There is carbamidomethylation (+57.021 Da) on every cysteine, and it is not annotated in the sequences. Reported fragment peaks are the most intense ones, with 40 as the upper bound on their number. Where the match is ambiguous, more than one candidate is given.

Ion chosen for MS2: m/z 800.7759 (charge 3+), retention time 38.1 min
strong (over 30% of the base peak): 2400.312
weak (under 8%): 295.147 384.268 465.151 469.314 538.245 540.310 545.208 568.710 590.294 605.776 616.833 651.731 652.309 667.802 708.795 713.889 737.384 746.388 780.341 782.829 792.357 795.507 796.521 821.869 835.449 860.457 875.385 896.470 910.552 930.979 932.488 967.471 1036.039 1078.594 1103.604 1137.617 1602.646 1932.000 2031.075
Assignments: 1103.60 (y10), 746.39 (y13(2+)), 930.98 (y17(2+)), 1932.00 (y18), 2031.08 (y19), 469.31 (b5), 795.51 (b9), 835.45 (b16(2+)), 737.38 (y13-18(2+)), 2400.31 (p)
Interpretation: KGAIVAAALNPYQDKETLDALAK (confidence 90%)
Calculated mass: 2399.3060 Da
Order taken from the database: K1-I4, A7-L9, P11-Q13, D14-E16, T17-K23

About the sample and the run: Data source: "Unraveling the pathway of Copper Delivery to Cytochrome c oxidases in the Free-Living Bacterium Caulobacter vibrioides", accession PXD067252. Species of origin: Caulobacter vibrioides NA1000. Conditions of this sample: strain: NA1000; material: whole cells. The digestion used trypsin. Recorded on timsTOF Pro.